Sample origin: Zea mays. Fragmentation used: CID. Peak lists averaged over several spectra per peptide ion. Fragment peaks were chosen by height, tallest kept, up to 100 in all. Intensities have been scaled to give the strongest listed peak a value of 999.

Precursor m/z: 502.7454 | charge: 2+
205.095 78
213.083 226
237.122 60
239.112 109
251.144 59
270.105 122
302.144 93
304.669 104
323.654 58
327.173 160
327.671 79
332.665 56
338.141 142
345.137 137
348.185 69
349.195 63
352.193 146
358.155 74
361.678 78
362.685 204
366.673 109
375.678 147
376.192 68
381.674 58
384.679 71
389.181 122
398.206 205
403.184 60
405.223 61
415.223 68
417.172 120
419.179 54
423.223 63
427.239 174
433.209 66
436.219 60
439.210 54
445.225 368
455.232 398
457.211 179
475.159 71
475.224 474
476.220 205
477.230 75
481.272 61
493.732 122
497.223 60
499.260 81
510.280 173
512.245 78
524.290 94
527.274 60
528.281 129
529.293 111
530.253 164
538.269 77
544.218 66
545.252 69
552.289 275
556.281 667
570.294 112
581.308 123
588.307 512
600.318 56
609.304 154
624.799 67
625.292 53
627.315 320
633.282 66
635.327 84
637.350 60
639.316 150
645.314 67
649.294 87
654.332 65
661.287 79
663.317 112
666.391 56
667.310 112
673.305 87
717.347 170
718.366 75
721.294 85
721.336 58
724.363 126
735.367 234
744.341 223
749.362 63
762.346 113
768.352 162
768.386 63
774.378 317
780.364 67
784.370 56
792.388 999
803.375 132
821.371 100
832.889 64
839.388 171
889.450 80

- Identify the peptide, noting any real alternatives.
    DPGFIHTAF - 0.99

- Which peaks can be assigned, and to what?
  792.388 [y7]; 588.307 [y5]; 475.224 [y4]; 455.232 [internal GFIH]; 445.225 [y8²⁺]; 774.378 [y7-H2O]; 552.289 [internal PGFIH]; 735.367 [y6]; 213.083 [b2]; 476.220 [y4 iso1]; 457.211 [y4-H2O]; 839.388 [b8]; 717.347 [y6-H2O]; 530.253 [b5]; 768.352 [b7]; 639.316 [a6]; 375.678 [b7-H2O²⁺]; 352.193 [internal IHT]; 389.181 [a4]; 270.105 [b3]; 493.732 [p-H2O²⁺]; 417.172 [b4]; 667.310 [b6]; 570.294 [y5-H2O]; 821.371 [b8-H2O]; 302.144 [internal PGF]; 649.294 [b6-H2O]; 499.260 [internal FIHT]; 889.450 [y8]; 512.245 [b5-H2O]; 477.230 [y4 iso2]; 384.679 [b7²⁺]; 415.223 [internal PGFI]; 423.223 [internal IHTA]; 237.122 [y2]; 436.219 [y8-H2O²⁺]

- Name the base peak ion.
  It is y7 at m/z 792.388: the last 7 residues (GFIHTAF), charge 1+.

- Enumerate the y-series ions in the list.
  y2, y4, y5, y6, y7 and y8.